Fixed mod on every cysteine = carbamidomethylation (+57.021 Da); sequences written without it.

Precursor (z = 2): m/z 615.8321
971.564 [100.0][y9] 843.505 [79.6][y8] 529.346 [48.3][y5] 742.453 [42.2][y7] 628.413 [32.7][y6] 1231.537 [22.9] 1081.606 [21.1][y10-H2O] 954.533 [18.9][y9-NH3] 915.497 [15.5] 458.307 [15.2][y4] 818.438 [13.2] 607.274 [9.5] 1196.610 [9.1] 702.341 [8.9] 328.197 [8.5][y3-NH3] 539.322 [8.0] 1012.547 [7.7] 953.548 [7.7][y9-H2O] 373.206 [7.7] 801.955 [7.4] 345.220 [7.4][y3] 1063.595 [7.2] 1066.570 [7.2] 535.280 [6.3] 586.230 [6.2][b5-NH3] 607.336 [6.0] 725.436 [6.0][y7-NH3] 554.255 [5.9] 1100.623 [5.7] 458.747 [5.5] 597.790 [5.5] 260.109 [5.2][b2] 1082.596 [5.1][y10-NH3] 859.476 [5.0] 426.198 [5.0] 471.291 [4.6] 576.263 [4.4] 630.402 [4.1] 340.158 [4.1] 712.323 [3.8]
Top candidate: MQQTNVALLGR (secure)
PTMs: none
Mass error: -4.4 ppm
Explained intensity: 68%
Cleavages seen: 7 of 10
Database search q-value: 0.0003
From protein: Stabilizer of axonemal microtubules 4 (Saxo4, Q148A4)
Protein positions: 300-310
Measured neutral mass: 1229.650 Da
Order taken from the database: M1-Q2, L9-R11

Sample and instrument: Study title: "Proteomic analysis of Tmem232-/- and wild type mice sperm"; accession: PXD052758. The sample derives from Mus musculus. The sample: material: sperm from caudal epididymis; time: 8 weeks old; multiplexed genotypes: Tmem232 knockout and wild type. Proteins were digested with trypsin. The instrument in this experiment was timsTOF Pro. Note that fragments of known charge are reported as if singly charged.